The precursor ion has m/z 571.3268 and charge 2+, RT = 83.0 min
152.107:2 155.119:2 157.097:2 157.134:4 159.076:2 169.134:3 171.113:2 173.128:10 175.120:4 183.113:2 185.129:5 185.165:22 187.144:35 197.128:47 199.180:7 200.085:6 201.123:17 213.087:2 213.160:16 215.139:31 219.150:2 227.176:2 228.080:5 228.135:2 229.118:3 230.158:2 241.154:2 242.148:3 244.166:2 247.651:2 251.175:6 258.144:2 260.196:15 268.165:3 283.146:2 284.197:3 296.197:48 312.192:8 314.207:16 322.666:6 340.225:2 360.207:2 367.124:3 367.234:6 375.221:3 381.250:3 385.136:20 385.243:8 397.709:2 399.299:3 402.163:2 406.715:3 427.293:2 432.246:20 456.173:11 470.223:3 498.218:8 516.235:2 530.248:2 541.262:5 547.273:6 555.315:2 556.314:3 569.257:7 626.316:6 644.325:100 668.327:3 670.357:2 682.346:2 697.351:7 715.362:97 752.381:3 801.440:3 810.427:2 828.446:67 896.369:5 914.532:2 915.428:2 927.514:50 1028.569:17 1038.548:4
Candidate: ITVIAPDGDLK
Assignment confidence: 0.99
Modifications: none | Monoisotopic mass: 1140.6390 Da | Error: +0.0 ppm | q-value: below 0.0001 | Species: Aquifex aeolicus
Matched peaks: 157.13 -> IA-CO internal; 173.13 -> TV-CO internal; 183.11 -> TV-H2O internal; 185.13 -> IA internal; 185.17 -> VI-CO internal; 187.14 -> a2; 197.13 -> b2-H2O; 201.12 -> TV internal; 213.09 -> PD internal; 213.16 -> VI internal; 215.14 -> b2; 229.12 -> DL internal; 260.20 -> y2; 284.20 -> VIA internal; 296.20 -> b3-H2O; 314.21 -> b3; 322.67 -> y6 2+; 375.22 -> y3; 381.25 -> VIAP internal; 385.14 -> PDGD internal; 385.24 -> TVIA internal; 399.30 -> a4; 427.29 -> b4; 432.25 -> y4; 498.22 -> PDGDL internal; 530.25 -> y5-NH3; 547.27 -> y5; 626.32 -> y6-H2O; 644.33 -> y6; 697.35 -> y7-H2O; 715.36 -> y7; 810.43 -> y8-H2O; 828.45 -> y8; 927.51 -> y9; 1028.57 -> y10

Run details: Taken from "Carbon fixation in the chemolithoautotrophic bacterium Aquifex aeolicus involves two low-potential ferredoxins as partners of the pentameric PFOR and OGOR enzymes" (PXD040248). Material from Aquifex aeolicus was analysed. Experimental condition: strain: VF5; material: cells; medium: SME mineral medium with thiosulfate under H2/CO2; time: late exponential phase; extract: total protein extract (5% SDS), S-Trap digestion. Proteins were cut into peptides with trypsin. Mass spectrometer Q Exactive, fragmentation HCD.